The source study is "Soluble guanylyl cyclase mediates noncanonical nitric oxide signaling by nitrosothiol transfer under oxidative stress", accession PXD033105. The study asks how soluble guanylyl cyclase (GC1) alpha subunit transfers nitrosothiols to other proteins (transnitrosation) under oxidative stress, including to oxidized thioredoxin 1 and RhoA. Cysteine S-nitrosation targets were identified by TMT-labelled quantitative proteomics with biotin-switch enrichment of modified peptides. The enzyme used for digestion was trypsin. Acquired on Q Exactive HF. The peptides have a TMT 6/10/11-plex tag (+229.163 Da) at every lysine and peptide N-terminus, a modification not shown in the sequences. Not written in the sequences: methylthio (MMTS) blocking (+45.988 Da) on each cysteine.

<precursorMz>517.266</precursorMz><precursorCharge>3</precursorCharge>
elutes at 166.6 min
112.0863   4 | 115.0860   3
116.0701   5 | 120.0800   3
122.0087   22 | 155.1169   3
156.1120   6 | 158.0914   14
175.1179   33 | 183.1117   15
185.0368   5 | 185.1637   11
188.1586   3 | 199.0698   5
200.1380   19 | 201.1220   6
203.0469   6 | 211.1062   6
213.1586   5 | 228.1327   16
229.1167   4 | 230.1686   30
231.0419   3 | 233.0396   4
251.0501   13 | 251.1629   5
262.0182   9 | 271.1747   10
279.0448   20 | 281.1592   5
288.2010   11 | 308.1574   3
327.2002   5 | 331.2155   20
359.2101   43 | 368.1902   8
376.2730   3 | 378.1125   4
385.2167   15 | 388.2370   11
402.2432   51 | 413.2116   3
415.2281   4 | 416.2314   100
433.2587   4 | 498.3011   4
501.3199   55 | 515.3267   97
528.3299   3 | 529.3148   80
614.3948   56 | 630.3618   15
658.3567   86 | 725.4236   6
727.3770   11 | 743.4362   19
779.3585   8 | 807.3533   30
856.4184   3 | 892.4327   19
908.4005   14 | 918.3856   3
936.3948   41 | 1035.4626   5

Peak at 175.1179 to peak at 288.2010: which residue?
Here the gap is 113.0831, a match for leucine or isoleucine (L/I) with its residue mass of 113.0841.

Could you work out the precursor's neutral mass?
That works out to 1548.776 Da: (m/z − 1.00728) × 3.

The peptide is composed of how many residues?
A total of 11 residues.

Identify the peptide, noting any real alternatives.
EGIECEVINLR, 99%

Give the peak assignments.
y1 +R (175.1179); y2 +L (288.2010); y3 +N (402.2432); y4 +I (515.3267); y5 +V (614.3948); y6 +E (743.4362); y7 +C (892.4327); b1 +E (359.2101); b2 +G (416.2314); b3 +I (529.3148); b4 +E (658.3567); b5 +C (807.3533); b6 +E (936.3948); b7 +V (1035.4626); y1-NH3 (158.0914); y2-NH3 (271.1747); y3-NH3 (385.2167); y4-NH3 (498.3011); y6-H2O (725.4236); b6-H2O (918.3856); a1 (331.2155); a2 (388.2370); a3 (501.3199); a4 (630.3618); a5 (779.3585); a6 (908.4005); internal VI-CO (185.1637); internal IN-CO (200.1380); internal EV-CO (201.1220); internal EV-H2O (211.1062); internal VI (213.1586); internal IN (228.1327); internal EV (229.1167); internal EC-CO (251.0501); internal EC (279.0448); internal VIN (327.2002); internal CEV (378.1125); immonium R-NH3 (112.0863); intact tag (230.1686)

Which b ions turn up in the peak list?
b1, b2, b3, b4, b5, b6 and b7.

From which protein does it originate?
Pyruvate dehydrogenase E1 component subunit beta, mitochondrial (Pdhb, Q9D051, Mus musculus), residues 259 to 269 (not unique: other genes encoding it, 1).

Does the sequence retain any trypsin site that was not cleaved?
The peptide contains none.

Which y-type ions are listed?
y1, y2, y3, y4, y5, y6 and y7.